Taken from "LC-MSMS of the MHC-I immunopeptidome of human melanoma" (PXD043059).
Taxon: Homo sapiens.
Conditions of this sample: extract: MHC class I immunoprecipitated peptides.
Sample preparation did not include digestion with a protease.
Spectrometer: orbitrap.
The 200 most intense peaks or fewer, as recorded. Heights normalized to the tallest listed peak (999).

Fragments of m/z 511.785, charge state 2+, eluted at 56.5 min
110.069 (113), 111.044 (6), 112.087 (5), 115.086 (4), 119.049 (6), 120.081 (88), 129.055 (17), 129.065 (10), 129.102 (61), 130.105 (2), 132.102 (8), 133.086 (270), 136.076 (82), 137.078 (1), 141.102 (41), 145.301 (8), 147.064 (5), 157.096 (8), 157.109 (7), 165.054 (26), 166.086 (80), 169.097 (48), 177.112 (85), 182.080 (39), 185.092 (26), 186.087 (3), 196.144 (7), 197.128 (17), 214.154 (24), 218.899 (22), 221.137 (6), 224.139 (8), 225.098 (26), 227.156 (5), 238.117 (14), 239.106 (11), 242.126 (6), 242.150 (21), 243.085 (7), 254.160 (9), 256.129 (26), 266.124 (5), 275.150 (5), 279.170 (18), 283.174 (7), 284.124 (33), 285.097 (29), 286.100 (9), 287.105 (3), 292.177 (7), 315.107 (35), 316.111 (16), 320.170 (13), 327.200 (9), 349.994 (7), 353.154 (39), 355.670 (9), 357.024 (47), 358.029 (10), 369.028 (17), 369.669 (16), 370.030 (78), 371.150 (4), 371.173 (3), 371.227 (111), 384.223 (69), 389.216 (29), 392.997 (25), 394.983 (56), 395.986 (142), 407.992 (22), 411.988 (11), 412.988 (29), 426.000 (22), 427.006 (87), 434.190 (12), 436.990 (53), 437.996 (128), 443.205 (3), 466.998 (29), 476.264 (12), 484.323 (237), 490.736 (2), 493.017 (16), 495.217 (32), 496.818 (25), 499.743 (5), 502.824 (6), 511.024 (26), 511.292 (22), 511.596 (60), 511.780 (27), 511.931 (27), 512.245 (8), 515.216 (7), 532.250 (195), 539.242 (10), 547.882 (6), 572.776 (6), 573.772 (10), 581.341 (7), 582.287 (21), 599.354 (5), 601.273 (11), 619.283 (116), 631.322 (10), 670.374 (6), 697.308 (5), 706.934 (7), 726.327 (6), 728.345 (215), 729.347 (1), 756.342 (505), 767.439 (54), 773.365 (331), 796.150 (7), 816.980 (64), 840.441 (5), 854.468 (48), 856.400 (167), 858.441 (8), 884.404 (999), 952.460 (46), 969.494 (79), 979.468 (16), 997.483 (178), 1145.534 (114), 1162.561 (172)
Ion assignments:
- y1, 132.102
- y4, 484.323
- y5, 599.354
- y7, 767.439
- y7++, 384.223
- y8, 854.468
- y9++, 476.264
- b2, 169.097
- b3, 256.129
- b6, 539.242
- y5-H2O, 581.341
- b3-H2O, 238.117
- a2, 141.102
- parent++, 511.780
- imm. R-NH3, 112.087
Assignment: APSPADPRVL
Match confidence: 90%
PTMs: none; Elemental formula: C45H75N13O14; Monoisotopic mass: 1021.5556 Da; Explained intensity: 9%; From protein: tRNA endonuclease ANKZF1 (ANKZF1, Q9H8Y5); Residues whose order the peaks leave open: P4-A5, P7-V9